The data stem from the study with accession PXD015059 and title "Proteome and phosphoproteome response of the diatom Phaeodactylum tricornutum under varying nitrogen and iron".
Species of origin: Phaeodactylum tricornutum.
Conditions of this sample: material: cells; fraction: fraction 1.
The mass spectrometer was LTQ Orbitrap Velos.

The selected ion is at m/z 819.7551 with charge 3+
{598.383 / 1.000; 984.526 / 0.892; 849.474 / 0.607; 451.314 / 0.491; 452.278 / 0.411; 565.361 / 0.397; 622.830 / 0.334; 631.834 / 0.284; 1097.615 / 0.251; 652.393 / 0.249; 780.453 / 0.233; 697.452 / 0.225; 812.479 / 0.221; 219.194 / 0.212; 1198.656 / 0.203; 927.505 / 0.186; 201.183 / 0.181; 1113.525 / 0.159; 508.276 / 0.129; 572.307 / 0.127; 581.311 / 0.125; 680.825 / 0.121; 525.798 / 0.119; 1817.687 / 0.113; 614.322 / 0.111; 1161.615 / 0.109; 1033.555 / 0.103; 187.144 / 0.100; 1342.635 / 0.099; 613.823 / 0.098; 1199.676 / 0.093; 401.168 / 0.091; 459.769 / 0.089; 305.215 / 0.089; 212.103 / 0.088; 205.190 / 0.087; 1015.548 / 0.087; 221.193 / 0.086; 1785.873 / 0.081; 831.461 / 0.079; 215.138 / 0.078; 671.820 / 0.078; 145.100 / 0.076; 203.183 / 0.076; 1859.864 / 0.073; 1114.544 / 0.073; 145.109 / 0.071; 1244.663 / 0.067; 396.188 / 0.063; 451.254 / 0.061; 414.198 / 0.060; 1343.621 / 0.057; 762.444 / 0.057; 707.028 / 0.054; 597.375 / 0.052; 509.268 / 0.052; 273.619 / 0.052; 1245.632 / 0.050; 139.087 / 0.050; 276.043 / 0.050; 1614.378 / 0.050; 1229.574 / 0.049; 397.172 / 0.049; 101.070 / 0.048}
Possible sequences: {"(+304.21)-FLSQS(+79.97)PSQTLGDDVFK(+304.21)": "firm"}
Mods: an iTRAQ 8-plex tag on the N-terminus, phosphorylation on S5 and an iTRAQ 8-plex tag on K16 | Elemental formula: C93[13C]14H170N25[15N]2O36P | Precursor error: -0.6 ppm | Share of listed intensity explained: 65% | Residues the ladder does not order: S5-Q8
Assignments: 101.07 Q immonium; 187.14 internal-TL-CO; 215.14 internal-TL; 305.22 cleaved tag; 401.17 internal-LGDD; 414.20 internal-PSQT; 451.31 y1; 452.28 b1; 565.36 b2; 598.38 y2; 652.39 b3; 697.45 y3; 762.44 b4-H2O; 780.45 b4; 812.48 y4; 849.47 b5-H3PO4; 927.51 y5; 984.53 y6; 1033.56 b7-H3PO4; 1097.62 y7; 1113.53 b7-H2O; 1114.54 b7-H2O isotope; 1161.62 b8-H3PO4; 1198.66 y8; 1199.68 y8 isotope; 1342.64 b9-H2O; 1343.62 b9-NH3; 1859.86 b14